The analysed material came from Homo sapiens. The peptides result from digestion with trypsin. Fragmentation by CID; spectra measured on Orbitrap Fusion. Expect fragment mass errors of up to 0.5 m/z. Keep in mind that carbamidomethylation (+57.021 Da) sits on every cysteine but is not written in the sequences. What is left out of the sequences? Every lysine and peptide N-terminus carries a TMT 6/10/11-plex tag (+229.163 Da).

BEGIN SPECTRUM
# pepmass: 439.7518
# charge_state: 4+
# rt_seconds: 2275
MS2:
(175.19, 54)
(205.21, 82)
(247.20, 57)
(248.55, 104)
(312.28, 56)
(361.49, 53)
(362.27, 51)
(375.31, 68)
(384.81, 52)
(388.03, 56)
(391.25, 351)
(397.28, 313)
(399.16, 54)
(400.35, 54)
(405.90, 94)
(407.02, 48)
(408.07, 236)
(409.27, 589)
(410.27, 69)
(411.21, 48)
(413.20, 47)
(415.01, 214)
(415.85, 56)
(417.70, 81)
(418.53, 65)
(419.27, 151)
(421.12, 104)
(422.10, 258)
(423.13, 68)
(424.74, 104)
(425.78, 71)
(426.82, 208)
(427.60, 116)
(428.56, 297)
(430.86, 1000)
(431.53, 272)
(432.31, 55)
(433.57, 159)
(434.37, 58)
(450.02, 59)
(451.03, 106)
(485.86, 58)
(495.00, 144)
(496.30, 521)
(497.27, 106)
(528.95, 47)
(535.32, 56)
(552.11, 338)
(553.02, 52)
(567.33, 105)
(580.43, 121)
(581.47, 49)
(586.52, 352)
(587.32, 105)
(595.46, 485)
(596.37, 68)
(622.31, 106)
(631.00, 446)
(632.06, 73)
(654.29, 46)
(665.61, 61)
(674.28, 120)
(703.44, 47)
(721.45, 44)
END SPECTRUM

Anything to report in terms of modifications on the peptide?
No.

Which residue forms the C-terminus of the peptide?
Arginine, written R.

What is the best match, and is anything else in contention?
KLNSSNSASPHR
Confidence: high, 99%

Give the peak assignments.
175.19 y1 | 312.28 y2 | 409.27 y3 | 205.21 y3^2 | 496.30 y4 | 567.33 y5 | 654.29 y6 | 428.56 y8^2 | 528.95 y10^2 | 408.07 b3^2 | 495.00 b5^2 | 552.11 b6^2 | 595.46 b7^2 | 631.00 b8^2 | 674.28 b9^2 | 391.25 y3-18 | 586.52 b7-18^2 | 410.27 y3 13C | 497.27 y4 13C

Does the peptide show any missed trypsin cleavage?
1 in total, after K1.

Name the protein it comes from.
E3 SUMO-protein ligase RanBP2 (RANBP2, P49792), residues 829 to 840.

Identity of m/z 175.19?
The peak at m/z 175.19 is y1: the last residue (R), charge 1+.